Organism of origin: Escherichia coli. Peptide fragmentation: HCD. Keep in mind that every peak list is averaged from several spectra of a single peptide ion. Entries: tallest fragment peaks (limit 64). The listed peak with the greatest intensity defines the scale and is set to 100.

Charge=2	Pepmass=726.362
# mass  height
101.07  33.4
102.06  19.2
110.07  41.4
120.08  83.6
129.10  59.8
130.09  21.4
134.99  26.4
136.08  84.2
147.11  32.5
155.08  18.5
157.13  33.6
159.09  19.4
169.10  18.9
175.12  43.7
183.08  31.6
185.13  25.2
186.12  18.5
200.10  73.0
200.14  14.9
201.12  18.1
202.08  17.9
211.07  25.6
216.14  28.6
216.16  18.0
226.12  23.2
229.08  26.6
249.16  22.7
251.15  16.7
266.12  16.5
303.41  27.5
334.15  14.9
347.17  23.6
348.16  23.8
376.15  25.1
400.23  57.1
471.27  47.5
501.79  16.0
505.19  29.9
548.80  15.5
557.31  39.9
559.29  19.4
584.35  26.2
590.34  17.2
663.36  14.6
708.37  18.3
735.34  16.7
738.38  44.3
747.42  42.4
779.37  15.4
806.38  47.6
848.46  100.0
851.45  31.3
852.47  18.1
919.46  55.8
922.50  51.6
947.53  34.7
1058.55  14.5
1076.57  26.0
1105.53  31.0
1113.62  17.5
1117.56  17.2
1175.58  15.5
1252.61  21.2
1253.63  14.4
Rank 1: [Acetyl]-EGFEVTYLAPQR
How sure: very high
Backbone bonds with an ion: 9 of 11
Protein match: Cysteine desulfurase IscS (iscS, P0A6B7)
Residues: 117-128
Marked peaks: 848.46 = y7, 136.08 = imm Y, 120.08 = imm F, 400.23 = y3, 471.27 = y4, 175.12 = y1, 747.42 = y6, 947.53 = y8, 101.07 = imm Q, 505.19 = b4, 229.08 = b2, 584.35 = y5, 1076.57 = y9, 211.07 = b2-H2O, 376.15 = b3, 348.16 = a3, 102.06 = imm E, 1058.55 = y9-H2O